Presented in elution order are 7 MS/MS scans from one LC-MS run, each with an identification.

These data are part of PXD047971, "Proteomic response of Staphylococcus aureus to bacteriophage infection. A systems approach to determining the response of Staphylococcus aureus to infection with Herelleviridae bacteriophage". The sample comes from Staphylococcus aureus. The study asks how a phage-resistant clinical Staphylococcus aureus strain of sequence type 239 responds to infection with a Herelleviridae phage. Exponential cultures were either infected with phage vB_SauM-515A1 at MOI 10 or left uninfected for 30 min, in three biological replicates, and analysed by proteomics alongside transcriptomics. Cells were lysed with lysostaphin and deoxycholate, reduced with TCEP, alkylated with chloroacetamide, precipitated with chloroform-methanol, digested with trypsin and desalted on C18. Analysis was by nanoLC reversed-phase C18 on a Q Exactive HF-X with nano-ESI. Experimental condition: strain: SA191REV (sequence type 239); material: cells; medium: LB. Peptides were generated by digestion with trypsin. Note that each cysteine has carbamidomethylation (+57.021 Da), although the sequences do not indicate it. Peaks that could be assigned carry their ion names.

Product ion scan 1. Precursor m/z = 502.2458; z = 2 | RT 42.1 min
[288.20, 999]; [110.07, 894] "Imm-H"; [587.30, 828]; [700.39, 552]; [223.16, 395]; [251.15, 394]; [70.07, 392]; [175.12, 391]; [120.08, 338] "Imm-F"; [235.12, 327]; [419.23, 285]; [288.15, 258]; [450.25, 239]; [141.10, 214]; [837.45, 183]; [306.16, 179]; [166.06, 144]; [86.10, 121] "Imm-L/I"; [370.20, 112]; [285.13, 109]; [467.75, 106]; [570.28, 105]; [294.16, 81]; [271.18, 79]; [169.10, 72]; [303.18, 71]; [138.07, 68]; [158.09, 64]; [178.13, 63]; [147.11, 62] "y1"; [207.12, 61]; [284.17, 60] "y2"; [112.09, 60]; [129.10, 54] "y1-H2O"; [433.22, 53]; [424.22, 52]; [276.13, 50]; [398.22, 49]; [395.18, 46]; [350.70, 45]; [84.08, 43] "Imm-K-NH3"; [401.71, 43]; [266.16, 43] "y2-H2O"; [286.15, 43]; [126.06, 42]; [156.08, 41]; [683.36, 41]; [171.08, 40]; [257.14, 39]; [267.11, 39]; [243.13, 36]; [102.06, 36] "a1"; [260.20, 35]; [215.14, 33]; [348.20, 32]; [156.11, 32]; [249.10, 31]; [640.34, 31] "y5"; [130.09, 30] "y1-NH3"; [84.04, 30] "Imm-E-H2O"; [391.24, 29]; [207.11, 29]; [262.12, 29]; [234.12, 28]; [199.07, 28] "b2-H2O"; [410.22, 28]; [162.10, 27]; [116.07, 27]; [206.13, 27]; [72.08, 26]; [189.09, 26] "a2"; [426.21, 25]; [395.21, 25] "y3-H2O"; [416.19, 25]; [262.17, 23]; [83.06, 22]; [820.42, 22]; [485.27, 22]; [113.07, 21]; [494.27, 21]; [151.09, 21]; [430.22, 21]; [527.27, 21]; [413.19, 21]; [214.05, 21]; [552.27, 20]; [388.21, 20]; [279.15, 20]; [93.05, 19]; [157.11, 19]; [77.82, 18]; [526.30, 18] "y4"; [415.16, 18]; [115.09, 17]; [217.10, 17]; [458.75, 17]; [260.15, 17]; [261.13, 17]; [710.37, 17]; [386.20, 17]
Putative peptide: ESFNIEHK, probable
Molecular formula: C44H66N12O15
Mass error: -0.0 ppm
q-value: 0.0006
Observed mass: 1002.477 Da

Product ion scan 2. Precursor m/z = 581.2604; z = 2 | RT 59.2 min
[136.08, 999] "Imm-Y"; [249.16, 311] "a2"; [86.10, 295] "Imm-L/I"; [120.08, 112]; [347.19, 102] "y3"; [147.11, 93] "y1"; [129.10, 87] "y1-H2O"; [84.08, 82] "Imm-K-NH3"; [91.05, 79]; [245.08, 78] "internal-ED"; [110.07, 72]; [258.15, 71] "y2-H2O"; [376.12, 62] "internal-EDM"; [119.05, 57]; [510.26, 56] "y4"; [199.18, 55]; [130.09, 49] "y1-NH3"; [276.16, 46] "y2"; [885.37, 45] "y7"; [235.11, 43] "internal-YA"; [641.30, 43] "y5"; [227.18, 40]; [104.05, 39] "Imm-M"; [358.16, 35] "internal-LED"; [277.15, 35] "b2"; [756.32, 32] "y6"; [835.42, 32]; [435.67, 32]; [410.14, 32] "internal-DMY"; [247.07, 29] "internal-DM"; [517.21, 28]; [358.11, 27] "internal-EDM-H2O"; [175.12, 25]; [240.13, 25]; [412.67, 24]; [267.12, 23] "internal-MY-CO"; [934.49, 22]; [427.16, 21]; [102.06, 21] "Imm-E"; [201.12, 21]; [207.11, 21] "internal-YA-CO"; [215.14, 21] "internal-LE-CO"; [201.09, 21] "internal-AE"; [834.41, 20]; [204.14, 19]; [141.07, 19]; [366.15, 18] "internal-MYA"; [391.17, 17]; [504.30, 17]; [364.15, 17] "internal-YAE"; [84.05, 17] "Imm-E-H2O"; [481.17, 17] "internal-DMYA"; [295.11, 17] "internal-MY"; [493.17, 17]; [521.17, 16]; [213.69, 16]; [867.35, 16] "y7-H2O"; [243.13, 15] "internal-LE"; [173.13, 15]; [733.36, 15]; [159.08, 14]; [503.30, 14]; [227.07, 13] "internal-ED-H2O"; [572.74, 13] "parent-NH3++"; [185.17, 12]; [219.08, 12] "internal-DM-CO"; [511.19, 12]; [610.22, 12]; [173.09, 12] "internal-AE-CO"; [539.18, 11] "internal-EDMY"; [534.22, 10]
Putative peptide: YLEDMYAEK, secure
Molecular formula: C52H76N10O18S
Mass error: +0.2 ppm
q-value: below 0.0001
Source protein: Alanine dehydrogenase 1 (ald1, P63478)
Species: Staphylococcus aureus
Observed mass: 1160.506 Da

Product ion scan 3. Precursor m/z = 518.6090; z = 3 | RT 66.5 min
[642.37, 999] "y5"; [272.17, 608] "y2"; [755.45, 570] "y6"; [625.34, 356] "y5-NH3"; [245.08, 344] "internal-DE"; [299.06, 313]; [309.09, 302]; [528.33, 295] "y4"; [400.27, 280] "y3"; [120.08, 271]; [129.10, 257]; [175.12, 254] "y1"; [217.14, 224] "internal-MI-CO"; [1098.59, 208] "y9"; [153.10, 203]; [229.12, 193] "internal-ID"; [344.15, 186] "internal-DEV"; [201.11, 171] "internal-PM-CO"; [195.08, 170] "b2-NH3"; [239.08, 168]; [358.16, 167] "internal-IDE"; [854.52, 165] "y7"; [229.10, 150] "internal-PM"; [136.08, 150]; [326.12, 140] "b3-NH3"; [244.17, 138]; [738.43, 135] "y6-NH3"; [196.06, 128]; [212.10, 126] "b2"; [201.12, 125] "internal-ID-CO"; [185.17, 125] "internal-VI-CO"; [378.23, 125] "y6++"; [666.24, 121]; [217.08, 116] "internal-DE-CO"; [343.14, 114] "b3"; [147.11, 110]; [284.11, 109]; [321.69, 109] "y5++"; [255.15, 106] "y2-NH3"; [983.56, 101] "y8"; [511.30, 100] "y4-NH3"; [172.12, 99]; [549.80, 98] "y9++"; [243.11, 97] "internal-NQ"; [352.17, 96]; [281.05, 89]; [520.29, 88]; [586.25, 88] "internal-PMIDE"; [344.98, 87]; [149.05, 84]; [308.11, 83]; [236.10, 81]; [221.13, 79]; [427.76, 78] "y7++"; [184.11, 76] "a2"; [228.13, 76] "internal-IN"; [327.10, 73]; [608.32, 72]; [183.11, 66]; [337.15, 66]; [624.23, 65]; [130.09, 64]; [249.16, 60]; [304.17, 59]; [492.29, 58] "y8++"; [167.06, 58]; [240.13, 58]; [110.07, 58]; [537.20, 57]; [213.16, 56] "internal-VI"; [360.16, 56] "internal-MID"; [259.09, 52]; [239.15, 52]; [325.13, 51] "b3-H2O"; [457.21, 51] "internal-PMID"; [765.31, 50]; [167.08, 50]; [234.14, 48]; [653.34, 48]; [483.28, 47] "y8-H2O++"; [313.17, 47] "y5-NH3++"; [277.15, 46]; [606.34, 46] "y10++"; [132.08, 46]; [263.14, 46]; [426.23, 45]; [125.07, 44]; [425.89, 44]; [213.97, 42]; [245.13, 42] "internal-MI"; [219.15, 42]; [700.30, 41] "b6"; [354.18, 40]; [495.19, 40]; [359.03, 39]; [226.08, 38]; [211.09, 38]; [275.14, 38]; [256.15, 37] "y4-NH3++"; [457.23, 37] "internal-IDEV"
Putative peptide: NPMIDEVINQKPR, secure
Molecular formula: C66H112N20O21S
Mass error: +1.3 ppm
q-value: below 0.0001
Observed mass: 1552.805 Da

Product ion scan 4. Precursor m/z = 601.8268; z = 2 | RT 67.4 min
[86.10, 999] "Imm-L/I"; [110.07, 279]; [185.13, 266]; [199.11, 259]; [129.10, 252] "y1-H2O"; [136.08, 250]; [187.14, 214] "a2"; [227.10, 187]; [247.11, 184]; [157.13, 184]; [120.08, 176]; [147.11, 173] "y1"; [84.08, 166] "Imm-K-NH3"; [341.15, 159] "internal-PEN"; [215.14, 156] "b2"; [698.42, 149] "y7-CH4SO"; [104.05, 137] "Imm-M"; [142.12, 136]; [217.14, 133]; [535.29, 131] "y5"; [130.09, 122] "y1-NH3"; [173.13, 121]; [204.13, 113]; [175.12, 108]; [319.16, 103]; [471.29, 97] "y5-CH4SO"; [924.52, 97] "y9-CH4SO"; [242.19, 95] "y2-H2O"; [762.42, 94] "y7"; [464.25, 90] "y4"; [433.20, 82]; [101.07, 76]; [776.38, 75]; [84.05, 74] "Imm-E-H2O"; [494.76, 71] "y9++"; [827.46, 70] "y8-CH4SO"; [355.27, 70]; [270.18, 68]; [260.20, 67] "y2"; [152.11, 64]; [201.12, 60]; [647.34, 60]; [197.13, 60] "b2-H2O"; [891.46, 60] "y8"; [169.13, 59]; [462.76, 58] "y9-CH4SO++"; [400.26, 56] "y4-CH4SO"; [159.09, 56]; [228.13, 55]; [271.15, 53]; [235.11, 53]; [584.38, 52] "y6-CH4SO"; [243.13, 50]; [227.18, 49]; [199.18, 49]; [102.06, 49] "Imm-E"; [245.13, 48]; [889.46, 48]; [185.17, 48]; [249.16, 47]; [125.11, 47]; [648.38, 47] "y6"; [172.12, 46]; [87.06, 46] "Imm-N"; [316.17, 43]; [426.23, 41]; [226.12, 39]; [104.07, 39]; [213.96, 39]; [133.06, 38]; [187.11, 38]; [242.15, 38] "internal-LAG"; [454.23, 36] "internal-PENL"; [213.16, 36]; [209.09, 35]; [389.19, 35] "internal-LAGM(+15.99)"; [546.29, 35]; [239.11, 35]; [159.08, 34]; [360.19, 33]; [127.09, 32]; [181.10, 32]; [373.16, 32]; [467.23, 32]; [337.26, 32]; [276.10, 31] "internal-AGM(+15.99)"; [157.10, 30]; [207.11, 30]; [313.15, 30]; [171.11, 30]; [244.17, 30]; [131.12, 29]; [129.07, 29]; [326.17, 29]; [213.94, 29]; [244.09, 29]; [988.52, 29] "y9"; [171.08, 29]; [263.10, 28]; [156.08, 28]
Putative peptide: LTPENLAGM(+15.99)IK, secure
Molecular formula: C52H91N13O17S
Mass error: +1.2 ppm
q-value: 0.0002
Observed mass: 1201.639 Da

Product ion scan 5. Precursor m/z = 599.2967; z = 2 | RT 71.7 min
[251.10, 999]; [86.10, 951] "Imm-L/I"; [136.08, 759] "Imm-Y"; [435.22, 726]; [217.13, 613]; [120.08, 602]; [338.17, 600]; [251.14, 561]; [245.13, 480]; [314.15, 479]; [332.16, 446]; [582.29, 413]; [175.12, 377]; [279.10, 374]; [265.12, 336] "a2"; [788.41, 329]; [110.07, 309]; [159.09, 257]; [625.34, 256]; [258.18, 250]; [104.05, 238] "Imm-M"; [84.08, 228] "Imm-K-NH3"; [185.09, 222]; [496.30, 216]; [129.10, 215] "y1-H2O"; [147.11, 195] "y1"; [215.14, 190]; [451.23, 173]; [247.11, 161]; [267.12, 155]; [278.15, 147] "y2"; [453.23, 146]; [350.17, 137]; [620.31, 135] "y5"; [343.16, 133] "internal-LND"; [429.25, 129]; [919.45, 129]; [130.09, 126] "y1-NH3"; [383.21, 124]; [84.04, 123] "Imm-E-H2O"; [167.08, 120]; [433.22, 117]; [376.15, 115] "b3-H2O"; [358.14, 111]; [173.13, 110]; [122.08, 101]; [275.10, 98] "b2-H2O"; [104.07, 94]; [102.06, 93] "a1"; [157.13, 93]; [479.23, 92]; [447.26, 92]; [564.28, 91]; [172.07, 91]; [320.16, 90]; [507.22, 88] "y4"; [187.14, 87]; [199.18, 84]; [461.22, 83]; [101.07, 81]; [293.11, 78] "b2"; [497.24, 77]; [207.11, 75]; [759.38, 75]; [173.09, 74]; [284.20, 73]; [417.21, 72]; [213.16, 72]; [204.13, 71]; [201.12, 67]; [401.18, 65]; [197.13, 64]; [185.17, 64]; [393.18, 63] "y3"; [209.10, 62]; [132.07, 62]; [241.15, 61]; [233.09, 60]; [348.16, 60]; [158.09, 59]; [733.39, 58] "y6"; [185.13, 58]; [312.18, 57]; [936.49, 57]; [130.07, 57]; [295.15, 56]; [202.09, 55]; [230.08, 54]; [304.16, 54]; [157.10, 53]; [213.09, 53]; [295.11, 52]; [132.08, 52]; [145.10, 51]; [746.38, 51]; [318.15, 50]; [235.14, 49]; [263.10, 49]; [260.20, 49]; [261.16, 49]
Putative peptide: EYTAILNDMK, secure
Molecular formula: C52H84N12O18S
Mass error: +3.4 ppm
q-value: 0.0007
Source protein: Segregation and condensation protein A (scpA, P60223)
Species: Staphylococcus aureus
Observed mass: 1196.579 Da

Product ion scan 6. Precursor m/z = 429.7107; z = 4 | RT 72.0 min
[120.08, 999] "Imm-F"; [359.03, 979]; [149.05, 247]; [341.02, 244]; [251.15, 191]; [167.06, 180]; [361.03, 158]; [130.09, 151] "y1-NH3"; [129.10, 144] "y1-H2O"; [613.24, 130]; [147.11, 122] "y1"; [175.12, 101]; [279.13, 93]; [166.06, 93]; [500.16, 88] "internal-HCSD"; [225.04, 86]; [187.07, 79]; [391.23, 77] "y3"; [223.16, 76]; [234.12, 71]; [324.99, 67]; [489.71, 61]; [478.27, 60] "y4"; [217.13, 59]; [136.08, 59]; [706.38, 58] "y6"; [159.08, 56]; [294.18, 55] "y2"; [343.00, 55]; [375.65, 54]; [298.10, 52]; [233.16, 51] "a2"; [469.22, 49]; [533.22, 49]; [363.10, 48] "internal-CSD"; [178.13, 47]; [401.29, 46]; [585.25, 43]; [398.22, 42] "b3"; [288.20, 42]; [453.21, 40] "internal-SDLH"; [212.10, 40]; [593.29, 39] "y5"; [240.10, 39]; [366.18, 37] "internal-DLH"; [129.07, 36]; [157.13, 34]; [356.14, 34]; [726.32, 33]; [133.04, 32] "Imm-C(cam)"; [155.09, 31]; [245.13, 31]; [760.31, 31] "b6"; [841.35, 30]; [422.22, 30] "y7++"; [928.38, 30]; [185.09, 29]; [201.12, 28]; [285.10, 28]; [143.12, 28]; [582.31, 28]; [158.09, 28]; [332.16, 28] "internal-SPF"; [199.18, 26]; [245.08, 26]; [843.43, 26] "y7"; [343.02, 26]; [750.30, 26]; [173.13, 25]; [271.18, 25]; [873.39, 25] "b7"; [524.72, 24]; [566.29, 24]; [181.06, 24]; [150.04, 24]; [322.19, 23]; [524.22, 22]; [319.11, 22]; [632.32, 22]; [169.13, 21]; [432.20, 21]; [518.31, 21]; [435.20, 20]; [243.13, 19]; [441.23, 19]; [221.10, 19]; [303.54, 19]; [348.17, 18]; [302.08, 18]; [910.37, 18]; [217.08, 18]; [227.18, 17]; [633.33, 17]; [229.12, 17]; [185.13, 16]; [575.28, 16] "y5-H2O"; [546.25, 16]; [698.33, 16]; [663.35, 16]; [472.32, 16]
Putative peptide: FIHCSDLHLDSPFK, secure
Molecular formula: C78H114N20O22S
Mass error: -0.0 ppm
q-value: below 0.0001
Observed mass: 1714.814 Da

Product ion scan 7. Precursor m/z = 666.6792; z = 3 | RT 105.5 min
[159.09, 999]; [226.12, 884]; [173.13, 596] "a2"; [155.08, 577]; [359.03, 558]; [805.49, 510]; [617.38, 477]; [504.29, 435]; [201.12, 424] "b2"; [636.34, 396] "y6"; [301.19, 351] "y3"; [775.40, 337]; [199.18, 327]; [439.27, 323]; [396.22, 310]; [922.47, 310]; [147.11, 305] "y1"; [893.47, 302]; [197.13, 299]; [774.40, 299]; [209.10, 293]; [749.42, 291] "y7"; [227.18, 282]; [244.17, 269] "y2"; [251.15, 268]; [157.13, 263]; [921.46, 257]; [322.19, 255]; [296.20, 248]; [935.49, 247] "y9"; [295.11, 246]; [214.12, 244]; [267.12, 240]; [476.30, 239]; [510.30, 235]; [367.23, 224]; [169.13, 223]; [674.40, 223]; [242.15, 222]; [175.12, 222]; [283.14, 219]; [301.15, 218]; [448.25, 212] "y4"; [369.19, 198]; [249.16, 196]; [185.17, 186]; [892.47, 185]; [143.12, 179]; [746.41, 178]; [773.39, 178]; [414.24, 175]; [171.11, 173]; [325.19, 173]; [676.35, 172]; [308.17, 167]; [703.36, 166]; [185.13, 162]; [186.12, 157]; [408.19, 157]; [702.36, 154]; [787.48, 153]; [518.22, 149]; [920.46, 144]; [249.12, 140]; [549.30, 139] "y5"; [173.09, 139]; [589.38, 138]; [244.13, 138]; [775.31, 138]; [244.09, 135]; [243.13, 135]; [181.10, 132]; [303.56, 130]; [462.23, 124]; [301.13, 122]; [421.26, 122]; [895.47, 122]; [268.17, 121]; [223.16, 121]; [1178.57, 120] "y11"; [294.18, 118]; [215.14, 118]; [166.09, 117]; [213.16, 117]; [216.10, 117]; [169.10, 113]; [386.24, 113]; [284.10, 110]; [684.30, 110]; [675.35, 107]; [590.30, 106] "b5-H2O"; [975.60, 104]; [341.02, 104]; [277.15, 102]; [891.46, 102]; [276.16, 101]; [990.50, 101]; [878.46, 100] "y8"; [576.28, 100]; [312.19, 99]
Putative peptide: TVMYLLVNEGELSTFGPK, secure
Molecular formula: C91H144N20O28S
Mass error: -1.1 ppm
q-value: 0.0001
Observed mass: 1997.016 Da
Probably co-isolated: RPDYIGAFWNVVNWEK, 3+, precursor 665.34. Ions: 276.16 y2, 369.19 b3, 462.23 y3, 576.28 y4, 675.35 y5, 702.36 b6, 773.39 b7, 920.46 b8